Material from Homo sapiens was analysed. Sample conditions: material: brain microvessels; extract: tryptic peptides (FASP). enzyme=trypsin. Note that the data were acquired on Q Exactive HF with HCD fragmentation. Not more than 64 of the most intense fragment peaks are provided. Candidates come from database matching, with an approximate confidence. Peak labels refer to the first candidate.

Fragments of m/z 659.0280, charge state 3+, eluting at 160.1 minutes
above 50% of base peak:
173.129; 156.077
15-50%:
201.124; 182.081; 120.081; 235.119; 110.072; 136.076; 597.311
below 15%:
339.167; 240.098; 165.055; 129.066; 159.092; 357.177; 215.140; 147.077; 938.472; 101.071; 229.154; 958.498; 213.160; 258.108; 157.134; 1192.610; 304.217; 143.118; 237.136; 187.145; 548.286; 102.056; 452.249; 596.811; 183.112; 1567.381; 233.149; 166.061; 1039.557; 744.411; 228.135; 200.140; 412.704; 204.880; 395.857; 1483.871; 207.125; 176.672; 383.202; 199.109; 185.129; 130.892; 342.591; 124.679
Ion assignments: 101.071: Imm-Q, 102.056: Imm-E, 110.072: Imm-H, 120.081: Imm-F, 156.077: y(1), 173.129: a(2), 183.112: b(2)-H2O, 200.140: int. QV-CO, 201.124: b(2), 207.125: int. PH-CO, 213.160: int. VL, 228.135: int. QV, 235.119: int. PH, 237.136: y(2)-H2O, 240.098: int. EQ-H2O, 258.108: int. EQ, 339.167: int. EQV-H2O, 357.177: int. EQV, 383.202: y(3), 548.286: y(9)++, 596.811: y(10)++, 744.411: y(6), 958.498: y(8), 1192.610: y(10)
Peptide: SLEQVLLPHVDTFLQVH
Match probability: 90%
Mods: none | Formula: C91H143N23O26 | Monoisotopic mass: 1974.0575 Da | Share of listed intensity explained: 65% | Protein match: Multimerin-2 (MMRN2, Q9H8L6) | Position in protein: 224-240 | Species: Homo sapiens | Residues the ladder does not order: S1-L2, E3-L7, V10-D11, T12-L14, Q15-V16